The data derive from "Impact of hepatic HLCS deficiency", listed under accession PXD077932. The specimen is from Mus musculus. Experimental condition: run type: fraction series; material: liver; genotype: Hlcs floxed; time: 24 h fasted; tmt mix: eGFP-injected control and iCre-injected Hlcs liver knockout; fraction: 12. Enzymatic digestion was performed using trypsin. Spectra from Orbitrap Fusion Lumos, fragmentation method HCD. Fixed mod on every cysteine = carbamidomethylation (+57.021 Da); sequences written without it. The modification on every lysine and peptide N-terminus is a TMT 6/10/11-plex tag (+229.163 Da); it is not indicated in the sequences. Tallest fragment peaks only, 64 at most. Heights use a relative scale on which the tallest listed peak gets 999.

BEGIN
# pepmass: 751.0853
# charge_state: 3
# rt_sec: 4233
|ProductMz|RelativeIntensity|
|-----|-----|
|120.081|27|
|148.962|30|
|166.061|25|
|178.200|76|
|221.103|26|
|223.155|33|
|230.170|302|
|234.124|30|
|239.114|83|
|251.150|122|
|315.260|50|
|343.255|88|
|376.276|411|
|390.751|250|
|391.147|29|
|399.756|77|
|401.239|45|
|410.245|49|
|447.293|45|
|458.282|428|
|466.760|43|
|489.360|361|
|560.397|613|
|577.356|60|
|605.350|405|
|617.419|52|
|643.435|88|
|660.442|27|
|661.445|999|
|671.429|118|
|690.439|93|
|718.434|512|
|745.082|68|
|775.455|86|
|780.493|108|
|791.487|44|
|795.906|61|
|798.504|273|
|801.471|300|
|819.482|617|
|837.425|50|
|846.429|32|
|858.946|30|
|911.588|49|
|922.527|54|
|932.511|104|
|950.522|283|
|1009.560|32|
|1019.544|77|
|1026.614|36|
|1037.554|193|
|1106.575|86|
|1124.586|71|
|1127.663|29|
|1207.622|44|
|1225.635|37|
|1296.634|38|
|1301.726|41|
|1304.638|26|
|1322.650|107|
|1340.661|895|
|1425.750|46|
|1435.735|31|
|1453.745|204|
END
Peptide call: LDFLTMSSTDLHTALK (99%)
Theoretical neutral mass: 2250.2336 Da; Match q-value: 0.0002; From protein: UDP-glucuronosyltransferase (Ugt2b34, Q8K154); Location: 418-433; Protein's organism: Mus musculus; Observed mass: 2250.234 Da; Order not shown by the fragments: none
Assigned peaks: 120.081 imm F, 221.103 internal HT-H2O, 223.155 internal LH-CO, 230.170 intact tag, 239.114 internal HT, 251.150 internal LH, 315.260 a1, 343.255 b1, 376.276 y1, 390.751 y5-H2O^2+, 391.147 internal SSTD, 399.756 y5^2+, 447.293 y6-H2O^2+, 458.282 b2, 489.360 y2, 560.397 y3, 577.356 a3, 605.350 b3, 643.435 y4-H2O, 661.445 y4, 690.439 a4, 718.434 b4, 745.082 p-H2O^3+, 780.493 y5-H2O, 791.487 a5, 795.906 b12^2+, 798.504 y5, 801.471 b5-H2O, 819.482 b5, 837.425 b13-H2O^2+, 846.429 b13^2+, 911.588 y6, 922.527 a6, 932.511 b6-H2O, 950.522 b6, 1009.560 a7, 1019.544 b7-H2O, 1026.614 y7, 1037.554 b7, 1106.575 b8-H2O, 1124.586 b8, 1127.663 y8, 1207.622 b9-H2O, 1225.635 b9, 1301.726 y10, 1322.650 b10-H2O, 1340.661 b10, 1425.750 a11, 1435.735 b11-H2O, 1453.745 b11